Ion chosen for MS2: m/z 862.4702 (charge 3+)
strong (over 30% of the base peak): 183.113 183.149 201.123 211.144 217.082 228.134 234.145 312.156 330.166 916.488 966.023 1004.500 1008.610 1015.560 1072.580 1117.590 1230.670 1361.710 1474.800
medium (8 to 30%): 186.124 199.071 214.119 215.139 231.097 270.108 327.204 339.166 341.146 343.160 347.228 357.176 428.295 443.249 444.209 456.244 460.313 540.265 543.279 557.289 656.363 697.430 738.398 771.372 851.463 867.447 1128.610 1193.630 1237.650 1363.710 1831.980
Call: ISELNVVENLLMILHEYDLLSK
Confidence in the match: 99%
Calculated monoisotopic mass: 2584.3822 Da | Mass error: +2.5 ppm | Explained intensity: 64% | Bonds covered: 16 of 21 | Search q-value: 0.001 | Organism: Mus musculus | Precursor neutral mass: 2584.389 Da
Explained peaks:
- b2-18, 183.113
- internal-NV-28, 186.124
- internal-SE-18, 199.071
- b2, 201.123
- internal-NV, 214.119
- internal-SE, 217.082
- internal-LN, 228.134
- y2, 234.145
- b3-18, 312.156
- internal-LNV, 327.204
- b3, 330.166
- internal-ELN-18, 339.166
- internal-VEN, 343.160
- y3, 347.228
- internal-ELN, 357.176
- b4, 443.249
- internal-SELN, 444.209
- internal-ELNV, 456.244
- y4, 460.313
- b5-17, 540.265
- b5, 557.289
- b6, 656.363
- y6, 738.398
- y14^2+, 851.463
- y7, 867.447
- y8, 1004.500
- y9, 1117.590
- y19^2+, 1128.610
- y10, 1230.670
- y11, 1361.710
- y12, 1474.800

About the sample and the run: The biological source of the sample is Mus musculus. Experimental condition: material: brain. Proteins were digested with trypsin. The peptides were measured on Q Exactive.